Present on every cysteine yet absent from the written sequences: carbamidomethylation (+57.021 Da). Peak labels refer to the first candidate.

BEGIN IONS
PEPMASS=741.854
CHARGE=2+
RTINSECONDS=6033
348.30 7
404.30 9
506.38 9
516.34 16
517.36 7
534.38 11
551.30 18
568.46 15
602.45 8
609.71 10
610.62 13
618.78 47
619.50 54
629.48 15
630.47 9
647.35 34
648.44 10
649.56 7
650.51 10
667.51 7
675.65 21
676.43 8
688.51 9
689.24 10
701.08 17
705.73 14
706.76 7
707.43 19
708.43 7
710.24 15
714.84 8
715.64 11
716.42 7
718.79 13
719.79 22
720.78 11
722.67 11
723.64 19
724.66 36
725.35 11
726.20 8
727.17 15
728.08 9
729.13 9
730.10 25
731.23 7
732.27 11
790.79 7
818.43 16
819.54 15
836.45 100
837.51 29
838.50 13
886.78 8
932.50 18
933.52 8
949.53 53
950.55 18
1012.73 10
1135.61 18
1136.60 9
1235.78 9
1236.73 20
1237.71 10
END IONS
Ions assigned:
ion	m/z
y3 +RN[Deamidated]N	404.30
y4 +M[Oxidation]	551.30
y5 +V	650.51
y6 +G	707.43
y7 +E	836.45
y8 +I	949.53
y9 +W	1135.61
y9++	568.46
y10 +T	1236.73
y10++	618.78
b3 +FVT	348.30
b4 +W	534.38
b5 +I	647.35
b10	1235.78
y7-H2O	818.43
b4-H2O	516.34
b5-H2O	629.48
a4	506.38
b8 or y8-NH3	932.50
b5 iso1	648.44
y6 iso1	708.43
y7 iso1	837.51
y8 iso1	950.55
y9 iso1	1136.60
y10 iso1	1237.71
Candidates:
- FVTWIEGVM[Oxidation]RN[Deamidated]N (60%)
- FVTWIEGVM[Oxidation]RNN[Deamidated] (30%)
From protein: Plasminogen (PLG, P00747); Protein positions: 799-810

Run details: Organism(s): Homo sapiens. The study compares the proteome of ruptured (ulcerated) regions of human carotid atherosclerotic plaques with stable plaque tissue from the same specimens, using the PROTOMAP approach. The sample: material: carotid atherosclerotic plaque tissue; clinical group: carotid atherosclerosis; method: SDS-PAGE in-gel tryptic digest, label-free LC-MS/MS; fraction: gel band 1. The enzyme used for digestion was trypsin. The method of fragmentation was CID. The fragment scans are low resolution (about ±0.5 m/z).